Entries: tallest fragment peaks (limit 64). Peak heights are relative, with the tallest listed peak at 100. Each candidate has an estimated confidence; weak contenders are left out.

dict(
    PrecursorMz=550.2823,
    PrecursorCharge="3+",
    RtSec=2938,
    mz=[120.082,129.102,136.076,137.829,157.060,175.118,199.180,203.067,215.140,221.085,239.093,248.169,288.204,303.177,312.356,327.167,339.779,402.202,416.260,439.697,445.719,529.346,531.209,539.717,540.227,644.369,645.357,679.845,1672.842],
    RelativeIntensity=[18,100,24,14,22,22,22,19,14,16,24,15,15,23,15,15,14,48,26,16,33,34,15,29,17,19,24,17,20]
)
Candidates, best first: {"SDGLKTQM[Oxidation]QDIIAGR": "highly likely, 90%"}
PTMs: oxidation on M8
Calculated monoisotopic mass: 1647.8250 Da
Mass error: +0.0 ppm
Explained intensity: 21%
Bonds covered: 6 of 14
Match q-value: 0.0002
Organism: Bacillus atrophaeus
Measured neutral mass: 1647.825 Da
Peak assignments:
175.118  y1
303.177  y3
416.260  y4
529.346  y5
644.369  y6
203.067  b2

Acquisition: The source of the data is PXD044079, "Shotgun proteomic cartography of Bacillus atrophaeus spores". This sample is of Bacillus atrophaeus ATCC 9372 origin. Sample details: strain: ATCC 9372; material: spores; extract: SDS-PAGE single band, trypsin digest. The proteins had been digested by trypsin. Run on Q Exactive HF.